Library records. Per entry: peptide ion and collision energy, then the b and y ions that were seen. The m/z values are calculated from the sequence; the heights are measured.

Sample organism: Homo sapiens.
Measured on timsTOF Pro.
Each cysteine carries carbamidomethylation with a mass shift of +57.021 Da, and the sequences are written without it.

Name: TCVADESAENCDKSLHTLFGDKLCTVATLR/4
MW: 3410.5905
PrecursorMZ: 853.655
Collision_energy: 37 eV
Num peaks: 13
262.09 100 b2
288.20 71 y2
361.15 80 b3
432.19 55 b4
547.22 71 b5
660.40 74 y6
676.26 40 b6
820.43 55 y7
866.46 38 y15^2
933.52 47 y8
963.37 32 b9
1289.64 44 y22^2
1380.73 44 y12

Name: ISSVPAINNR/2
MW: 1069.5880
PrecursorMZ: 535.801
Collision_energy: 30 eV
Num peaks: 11
288.16 4 b3
289.16 3 y2
387.22 4 b4
403.20 5 y3
516.29 7 y4
555.31 4 b6
587.33 12 y5
684.38 100 y6
783.45 4 y7
870.48 3 y8
957.51 12 y9

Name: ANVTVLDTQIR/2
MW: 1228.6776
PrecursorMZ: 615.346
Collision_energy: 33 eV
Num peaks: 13
285.16 12 b3
288.20 15 y2
386.20 34 b4
416.26 2 y3
485.27 11 b5
517.31 58 y4
598.36 21 b6
632.34 33 y5
745.42 100 y6
844.49 82 y7
945.54 80 y8
1044.60 34 y9
1158.65 9 y10

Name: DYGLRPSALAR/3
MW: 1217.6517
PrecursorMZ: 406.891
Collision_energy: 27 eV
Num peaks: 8
246.16 41 y2
359.24 47 y3
430.28 13 y4
442.28 100 y8^2
470.79 85 y9^2
517.31 41 y5
552.32 43 y10^2
614.36 91 y6

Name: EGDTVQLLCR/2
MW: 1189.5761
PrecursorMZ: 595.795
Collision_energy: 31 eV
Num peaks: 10
302.10 61 b3
335.15 50 y2
403.15 59 b4
448.23 44 y3
502.21 42 b5
561.32 56 y4
689.38 100 y5
788.44 31 y6
889.49 56 y7
1004.52 34 y8

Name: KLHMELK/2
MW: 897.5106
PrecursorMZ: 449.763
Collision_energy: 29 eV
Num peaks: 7
242.19 40 b2
379.25 78 b3
520.28 81 y4
639.33 53 b5
657.34 69 y5
752.41 81 b6
770.42 100 y6

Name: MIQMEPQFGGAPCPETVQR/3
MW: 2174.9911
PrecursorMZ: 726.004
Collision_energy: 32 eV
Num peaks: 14
373.19 68 b3
493.74 85 y8^2
503.29 64 y4
504.23 55 b4
529.26 63 y9^2
632.34 27 y5
633.27 64 b5
723.84 100 y13^2
729.39 44 y6
772.37 58 y14^2
858.38 38 b7
889.42 33 y7
986.47 89 y8
1171.55 39 y11

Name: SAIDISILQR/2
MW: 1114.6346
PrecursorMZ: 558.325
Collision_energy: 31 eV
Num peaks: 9
272.16 43 b3
303.18 16 y2
387.19 28 b4
416.26 26 y3
529.35 100 y4
616.38 76 y5
729.46 46 y6
844.49 47 y7
957.57 34 y8

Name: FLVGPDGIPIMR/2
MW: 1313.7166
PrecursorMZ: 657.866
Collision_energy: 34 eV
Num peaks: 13
261.16 21 b2
360.23 20 b3
417.25 14 b4
419.24 24 y3
516.30 92 y4
629.38 28 y5
686.35 26 b7
686.40 52 y6
801.43 13 y7
898.48 90 y8
955.50 100 y9
1054.57 48 y10
1167.66 11 y11

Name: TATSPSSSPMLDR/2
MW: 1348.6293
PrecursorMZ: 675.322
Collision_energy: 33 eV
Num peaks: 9
361.17 15 b4
631.32 59 y5
632.29 60 b7
718.36 57 y6
805.39 100 y7
892.42 59 y8
989.47 47 y9
1076.50 34 y10
1177.55 21 y11